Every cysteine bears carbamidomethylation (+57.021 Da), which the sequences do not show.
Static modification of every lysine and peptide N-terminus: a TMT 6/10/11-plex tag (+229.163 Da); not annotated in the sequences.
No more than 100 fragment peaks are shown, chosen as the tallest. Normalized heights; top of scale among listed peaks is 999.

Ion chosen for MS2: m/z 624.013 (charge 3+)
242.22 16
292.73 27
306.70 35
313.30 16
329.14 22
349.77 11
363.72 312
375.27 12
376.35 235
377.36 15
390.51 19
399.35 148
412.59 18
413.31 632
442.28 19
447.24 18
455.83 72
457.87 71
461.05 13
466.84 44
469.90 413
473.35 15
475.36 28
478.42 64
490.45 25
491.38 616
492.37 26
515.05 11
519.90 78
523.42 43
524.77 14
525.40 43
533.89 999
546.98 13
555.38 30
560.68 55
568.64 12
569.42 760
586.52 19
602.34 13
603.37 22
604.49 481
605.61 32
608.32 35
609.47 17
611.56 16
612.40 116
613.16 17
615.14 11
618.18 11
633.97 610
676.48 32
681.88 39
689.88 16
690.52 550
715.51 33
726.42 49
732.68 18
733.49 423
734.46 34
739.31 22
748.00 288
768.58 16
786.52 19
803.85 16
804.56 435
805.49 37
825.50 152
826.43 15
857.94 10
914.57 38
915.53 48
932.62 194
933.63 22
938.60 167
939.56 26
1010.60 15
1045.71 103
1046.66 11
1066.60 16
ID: NMHNVLQAELDK 0.99
Modified residues: only the fixed ones; Calculated mass: 1869.0184 Da; Intensity explained: 88%; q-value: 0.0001; Protein: Centromere protein F (CENPF, P49454); Location: 430-441; Precursor neutral mass: 1869.017 Da; Order not fixed by the main ion series: N1-M2
Peaks accounted for: 306.70 -> b3++, 363.72 -> b4++, 376.35 -> y1, 377.36 -> y1 iso1, 413.31 -> b5++, 457.87 -> y6-H2O++, 466.84 -> y6++, 469.90 -> b6++, 475.36 -> b2, 491.38 -> y2, 492.37 -> y2 iso1, 523.42 -> y7++, 533.89 -> b7++, 569.42 -> b8++, 604.49 -> y3, 605.61 -> y3 iso1, 612.40 -> b3, 633.97 -> b9++, 690.52 -> b10++, 715.51 -> y4-H2O, 726.42 -> b4, 733.49 -> y4, 734.46 -> y4 iso1, 748.00 -> b11++, 804.56 -> y5, 805.49 -> y5 iso1, 825.50 -> b5, 826.43 -> b5 iso1, 914.57 -> y6-H2O, 915.53 -> y6-NH3, 932.62 -> y6, 933.63 -> y6 iso1, 938.60 -> b6, 939.56 -> b6 iso1, 1045.71 -> y7, 1046.66 -> y7 iso1

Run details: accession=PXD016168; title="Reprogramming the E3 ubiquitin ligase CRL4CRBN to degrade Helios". Sample source (organism): Homo sapiens. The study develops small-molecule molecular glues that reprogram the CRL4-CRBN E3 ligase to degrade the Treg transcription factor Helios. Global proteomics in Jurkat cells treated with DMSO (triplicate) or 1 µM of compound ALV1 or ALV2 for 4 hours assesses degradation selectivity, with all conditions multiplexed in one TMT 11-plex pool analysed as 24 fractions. Experimental condition: run type: fraction series; strain: Jurkat; material: cells; health: T-cell acute lymphoblastic leukemia cell line; time: 4 hours; tmt channels: vehicle (DMSO) x3, ALV1 1 µM, ALV2 1 µM; fraction: 12. Protein digestion was performed with trypsin. Fragmentation was carried out by CID, with Orbitrap Fusion Lumos as the instrument. Fragment tolerance: 0.5 m/z.